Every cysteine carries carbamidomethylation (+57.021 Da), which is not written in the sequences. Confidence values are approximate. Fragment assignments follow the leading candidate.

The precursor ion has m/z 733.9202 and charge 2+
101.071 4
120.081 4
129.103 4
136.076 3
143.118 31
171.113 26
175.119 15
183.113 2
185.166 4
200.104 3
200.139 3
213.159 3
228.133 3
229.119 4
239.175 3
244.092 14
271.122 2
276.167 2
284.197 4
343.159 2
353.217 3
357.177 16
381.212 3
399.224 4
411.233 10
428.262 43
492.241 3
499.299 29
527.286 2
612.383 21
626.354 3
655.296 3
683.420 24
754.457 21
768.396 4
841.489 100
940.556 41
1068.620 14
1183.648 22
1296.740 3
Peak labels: y1 175.12 | y4 428.26 | y5 499.30 | y6 612.38 | y7 683.42 | y8 754.46 | y9 841.49 | y10 940.56 | y11 1068.62 | y12 1183.65 | b2 171.11 | b3 284.20 | b4 399.22 | b5 527.29 | b6 626.35 | y4-NH3 411.23 | b4-H2O 381.21 | a2 143.12 | QV-CO internal 200.14 | QV internal 228.13 | LD internal 229.12 | DQ internal 244.09 | DQV internal 343.16 | ALAP internal 353.22 | LDQ internal 357.18 | Imm-Q 101.07
Match: GILDQVSAALAPGVR (prob. 0.99)
Mods: none
Formula: C64H111N19O20
Mass error: +0.4 ppm
Matched intensity: 92%
Bond coverage: 11 of 14
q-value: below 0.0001
Measured neutral mass: 1465.826 Da

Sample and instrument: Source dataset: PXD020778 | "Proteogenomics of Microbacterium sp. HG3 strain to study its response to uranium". The specimen is from Microbacterium sp. Experimental condition: strain: HG3. Proteolysis: trypsin. The instrument used was Q Exactive HF.